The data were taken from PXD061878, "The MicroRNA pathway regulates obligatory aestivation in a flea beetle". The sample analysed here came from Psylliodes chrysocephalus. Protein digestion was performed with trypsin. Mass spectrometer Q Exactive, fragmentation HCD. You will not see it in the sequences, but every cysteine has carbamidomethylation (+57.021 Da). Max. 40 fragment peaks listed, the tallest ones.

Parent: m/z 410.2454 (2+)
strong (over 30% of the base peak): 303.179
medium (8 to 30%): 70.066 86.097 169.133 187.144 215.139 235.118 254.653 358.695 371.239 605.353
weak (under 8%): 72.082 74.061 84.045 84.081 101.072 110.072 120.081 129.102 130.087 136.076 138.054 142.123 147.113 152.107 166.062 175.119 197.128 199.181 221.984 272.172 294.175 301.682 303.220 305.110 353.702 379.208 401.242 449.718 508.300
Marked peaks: 175.12 (y1); 272.17 (y2); 371.24 (y3); 508.30 (y4); 254.65 (y4^2); 605.35 (y5); 303.18 (y5^2); 353.70 (y6^2); 215.14 (b2); 197.13 (b2-H2O); 187.14 (a2); 401.24 (parent-H2O^2); 235.12 (internal PH); 70.07 (imm. P); 72.08 (imm. V); 74.06 (imm. T); 86.10 (imm. L/I); 110.07 (imm. H)
Hits:
1) LTPHVPR (confidence 99%)
Modifications: none
Monoisotopic mass: 818.4763 Da
Intensity explained: 77%
Organism: Psylliodes chrysocephalus
Residues whose order the peaks leave open: none